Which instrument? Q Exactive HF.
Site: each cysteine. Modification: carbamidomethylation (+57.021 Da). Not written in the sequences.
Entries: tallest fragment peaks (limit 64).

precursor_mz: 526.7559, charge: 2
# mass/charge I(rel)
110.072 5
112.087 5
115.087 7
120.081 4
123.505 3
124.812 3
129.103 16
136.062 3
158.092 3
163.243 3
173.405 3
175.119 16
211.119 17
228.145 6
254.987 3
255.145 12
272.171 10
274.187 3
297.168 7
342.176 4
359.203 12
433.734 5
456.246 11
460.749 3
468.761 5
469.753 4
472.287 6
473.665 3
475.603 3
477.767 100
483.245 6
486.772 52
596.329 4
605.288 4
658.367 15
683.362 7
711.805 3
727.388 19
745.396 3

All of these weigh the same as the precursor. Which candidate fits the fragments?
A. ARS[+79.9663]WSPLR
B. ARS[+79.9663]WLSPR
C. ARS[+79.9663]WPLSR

Answer: B

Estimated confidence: confident
Peak assignments: {"112.087": "imm. R-NH3", "158.092": "y1-NH3", "175.119": "y1", "211.119": "b2-NH3", "228.145": "b2", "255.145": "y2-NH3", "272.171": "y2", "297.168": "b3-H3PO4", "342.176": "y3-NH3", "359.203": "y3", "472.287": "y4", "477.767": "precursor-H3PO4++", "483.245": "b4-H3PO4", "596.329": "b5-H3PO4", "658.367": "y5", "683.362": "b6-H3PO4", "727.388": "y6-H3PO4"}